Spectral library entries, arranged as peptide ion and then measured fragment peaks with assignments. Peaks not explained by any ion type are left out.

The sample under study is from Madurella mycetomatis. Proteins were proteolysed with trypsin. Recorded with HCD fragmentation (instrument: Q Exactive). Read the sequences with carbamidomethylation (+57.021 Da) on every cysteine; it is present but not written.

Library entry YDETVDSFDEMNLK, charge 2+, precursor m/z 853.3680
147.11, 13 = y1
203.07, 15 = internal DS
213.09, 16 = internal ET-H2O
217.08, 17 = internal DE-CO
231.10, 20 = internal ET
245.08, 58 = internal DE
251.10, 60 = a2
279.10, 100 = b2
374.24, 36 = y3
491.18, 24 = b4-H2O
634.32, 45 = y5
749.34, 30 = y6
983.45, 27 = y8
1098.47, 44 = y9
P(correct): 99%